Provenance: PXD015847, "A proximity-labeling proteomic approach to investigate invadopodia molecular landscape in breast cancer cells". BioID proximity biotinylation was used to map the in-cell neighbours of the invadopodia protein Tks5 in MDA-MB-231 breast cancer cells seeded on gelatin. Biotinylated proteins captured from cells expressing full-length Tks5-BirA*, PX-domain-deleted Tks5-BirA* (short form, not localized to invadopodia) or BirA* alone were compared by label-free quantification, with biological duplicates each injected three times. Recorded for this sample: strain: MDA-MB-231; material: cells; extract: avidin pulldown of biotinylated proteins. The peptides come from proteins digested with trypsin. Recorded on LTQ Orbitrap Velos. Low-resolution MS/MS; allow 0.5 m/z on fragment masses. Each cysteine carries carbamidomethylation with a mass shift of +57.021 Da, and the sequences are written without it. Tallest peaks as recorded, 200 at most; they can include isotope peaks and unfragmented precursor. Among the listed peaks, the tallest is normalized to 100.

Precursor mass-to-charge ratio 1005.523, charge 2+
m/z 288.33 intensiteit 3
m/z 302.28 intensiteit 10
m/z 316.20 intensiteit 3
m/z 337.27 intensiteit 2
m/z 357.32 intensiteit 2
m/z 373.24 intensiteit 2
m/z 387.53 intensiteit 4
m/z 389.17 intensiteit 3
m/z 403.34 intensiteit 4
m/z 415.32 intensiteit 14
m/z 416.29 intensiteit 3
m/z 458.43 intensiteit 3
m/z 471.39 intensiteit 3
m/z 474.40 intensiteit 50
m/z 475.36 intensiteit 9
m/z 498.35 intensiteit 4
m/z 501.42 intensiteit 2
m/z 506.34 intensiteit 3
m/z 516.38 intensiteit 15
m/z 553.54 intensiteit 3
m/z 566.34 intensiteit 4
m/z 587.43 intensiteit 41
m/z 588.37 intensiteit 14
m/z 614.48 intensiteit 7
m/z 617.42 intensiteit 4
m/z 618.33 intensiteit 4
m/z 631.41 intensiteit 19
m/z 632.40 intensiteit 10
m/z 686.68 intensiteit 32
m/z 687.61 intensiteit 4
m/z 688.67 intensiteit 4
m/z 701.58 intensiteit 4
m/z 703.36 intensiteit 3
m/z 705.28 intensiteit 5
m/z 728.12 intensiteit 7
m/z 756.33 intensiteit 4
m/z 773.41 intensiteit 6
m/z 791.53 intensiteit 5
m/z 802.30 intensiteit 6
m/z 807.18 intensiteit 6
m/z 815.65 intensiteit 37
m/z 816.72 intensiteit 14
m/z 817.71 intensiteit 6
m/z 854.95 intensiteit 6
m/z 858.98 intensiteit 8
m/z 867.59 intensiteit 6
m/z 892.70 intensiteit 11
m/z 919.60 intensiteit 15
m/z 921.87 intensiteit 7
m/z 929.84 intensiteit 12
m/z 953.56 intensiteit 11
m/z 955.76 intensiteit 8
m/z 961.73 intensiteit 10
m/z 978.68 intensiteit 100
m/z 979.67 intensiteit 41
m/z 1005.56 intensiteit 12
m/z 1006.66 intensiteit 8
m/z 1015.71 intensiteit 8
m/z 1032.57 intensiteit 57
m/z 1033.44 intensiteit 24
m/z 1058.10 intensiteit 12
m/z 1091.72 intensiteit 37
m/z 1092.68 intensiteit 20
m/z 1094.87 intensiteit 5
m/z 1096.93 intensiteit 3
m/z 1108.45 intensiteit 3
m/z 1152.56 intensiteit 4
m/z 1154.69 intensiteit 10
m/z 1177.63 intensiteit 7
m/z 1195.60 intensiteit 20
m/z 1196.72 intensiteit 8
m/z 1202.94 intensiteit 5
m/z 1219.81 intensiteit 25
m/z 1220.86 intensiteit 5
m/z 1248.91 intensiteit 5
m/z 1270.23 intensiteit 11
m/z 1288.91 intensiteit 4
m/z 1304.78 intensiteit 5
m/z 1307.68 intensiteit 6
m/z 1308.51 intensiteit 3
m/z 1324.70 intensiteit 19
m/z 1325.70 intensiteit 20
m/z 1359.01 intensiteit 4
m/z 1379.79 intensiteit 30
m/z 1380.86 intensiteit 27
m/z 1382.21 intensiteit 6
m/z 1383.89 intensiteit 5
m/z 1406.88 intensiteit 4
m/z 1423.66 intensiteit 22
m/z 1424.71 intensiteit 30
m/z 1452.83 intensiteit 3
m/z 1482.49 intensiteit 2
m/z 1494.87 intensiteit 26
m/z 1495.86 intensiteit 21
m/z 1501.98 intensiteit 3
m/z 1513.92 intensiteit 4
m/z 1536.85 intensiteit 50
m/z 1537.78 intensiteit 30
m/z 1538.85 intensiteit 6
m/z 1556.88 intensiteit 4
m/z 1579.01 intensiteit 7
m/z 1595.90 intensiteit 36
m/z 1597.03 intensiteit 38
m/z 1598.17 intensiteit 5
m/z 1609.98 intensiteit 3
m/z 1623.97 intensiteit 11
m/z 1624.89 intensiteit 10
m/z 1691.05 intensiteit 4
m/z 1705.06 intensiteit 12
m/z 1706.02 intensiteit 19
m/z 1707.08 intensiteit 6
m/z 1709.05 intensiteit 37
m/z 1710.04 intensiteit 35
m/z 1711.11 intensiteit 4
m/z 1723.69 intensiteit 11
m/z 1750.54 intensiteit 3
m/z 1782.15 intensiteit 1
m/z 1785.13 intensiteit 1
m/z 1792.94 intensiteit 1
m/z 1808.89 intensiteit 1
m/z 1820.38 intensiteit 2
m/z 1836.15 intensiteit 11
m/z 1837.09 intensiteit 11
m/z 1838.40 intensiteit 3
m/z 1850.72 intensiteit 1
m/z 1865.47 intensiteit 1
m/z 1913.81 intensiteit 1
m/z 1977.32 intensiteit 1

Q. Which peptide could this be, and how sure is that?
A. [Delta:H(2)C(2)]-FQLTDCQIYEVLSVIR (0.90)

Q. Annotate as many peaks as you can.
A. 288.33 y2 | 302.28 b2 | 415.32 b3 | 416.29 b3 13C | 474.40 y4 | 475.36 y4 13C | 498.35 b4-18 | 516.38 b4 | 587.43 y5 | 588.37 y5 13C | 614.48 b5-17 | 631.41 b5 | 632.40 b5 13C | 686.68 y6 | 687.61 y6 13C | 773.41 b6-18 | 791.53 b6 | 815.65 y7 | 816.72 y7 13C | 978.68 y8 | 979.67 y8 13C | 1032.57 b8 | 1033.44 b8 13C | 1091.72 y9 | 1092.68 y9 13C | 1177.63 b9-18 | 1195.60 b9 | 1196.72 b9 13C | 1219.81 y10 | 1220.86 y10 13C | 1307.68 b10-17 | 1308.51 b10-17 13C | 1324.70 b10 | 1325.70 b10 13C | 1379.79 y11 | 1380.86 y11 13C | 1423.66 b11 | 1494.87 y12 | 1495.86 y12 13C | 1536.85 b12 | 1537.78 b12 13C | 1595.90 y13 | 1597.03 y13 13C | 1623.97 b13 | 1624.89 b13 13C | 1691.05 y14-18 | 1705.06 b14-18 | 1709.05 y14 | 1710.04 y14 13C | 1836.15 b15 | 1837.09 y15

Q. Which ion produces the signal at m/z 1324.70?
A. Peak m/z 1324.70 -> b10: the first 10 residues (FQLTDCQIYE), charge 1+.

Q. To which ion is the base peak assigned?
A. Assignment for m/z 978.68: y8, i.e. the last 8 residues (YEVLSVIR), charge 1+.

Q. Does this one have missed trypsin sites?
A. None.

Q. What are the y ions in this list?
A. y2, y4, y5, y6, y7, y8, y9, y10, y11, y12, y13, y14 and y15.